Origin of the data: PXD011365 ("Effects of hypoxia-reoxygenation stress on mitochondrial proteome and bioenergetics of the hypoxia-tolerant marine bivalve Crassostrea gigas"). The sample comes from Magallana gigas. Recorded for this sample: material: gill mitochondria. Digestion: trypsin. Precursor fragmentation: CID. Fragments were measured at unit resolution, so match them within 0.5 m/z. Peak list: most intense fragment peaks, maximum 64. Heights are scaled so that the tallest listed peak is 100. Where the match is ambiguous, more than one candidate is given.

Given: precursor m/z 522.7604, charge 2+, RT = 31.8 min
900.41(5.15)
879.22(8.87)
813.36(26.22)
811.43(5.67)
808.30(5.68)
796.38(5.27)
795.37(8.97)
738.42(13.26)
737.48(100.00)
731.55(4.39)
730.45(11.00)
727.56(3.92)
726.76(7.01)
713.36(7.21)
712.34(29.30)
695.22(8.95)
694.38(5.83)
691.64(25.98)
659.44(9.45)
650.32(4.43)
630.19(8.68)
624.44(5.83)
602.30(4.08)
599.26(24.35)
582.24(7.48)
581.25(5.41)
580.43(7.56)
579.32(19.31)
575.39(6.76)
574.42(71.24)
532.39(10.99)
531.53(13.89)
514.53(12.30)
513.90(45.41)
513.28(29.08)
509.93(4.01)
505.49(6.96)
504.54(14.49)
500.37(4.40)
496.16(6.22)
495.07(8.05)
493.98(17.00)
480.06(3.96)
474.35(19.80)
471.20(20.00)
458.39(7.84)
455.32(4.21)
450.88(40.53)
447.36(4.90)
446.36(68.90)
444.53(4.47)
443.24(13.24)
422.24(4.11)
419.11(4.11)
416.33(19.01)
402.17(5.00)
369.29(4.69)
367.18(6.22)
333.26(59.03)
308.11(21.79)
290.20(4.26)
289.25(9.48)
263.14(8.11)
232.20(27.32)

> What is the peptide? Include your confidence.
SGYYQITGR (very high, 99%)

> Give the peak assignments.
232.20 y2, 333.26 y3, 446.36 y4, 574.42 y5, 737.48 y6, 369.29 y6++, 900.41 y7, 450.88 y7++, 308.11 b3, 471.20 b4, 599.26 b5, 712.34 b6, 813.36 b7, 582.24 b5-NH3, 694.38 b6-H2O, 795.37 b7-H2O, 443.24 a4, 513.90 p-H2O++, 447.36 y4 isotope, 575.39 y5 isotope, 713.36 b6 isotope, 738.42 y6 isotope

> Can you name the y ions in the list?
y2, y3, y4, y5, y6 and y7.

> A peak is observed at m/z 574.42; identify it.
What appears at m/z 574.42 is y5, namely the last 5 residues (QITGR), charge 1+.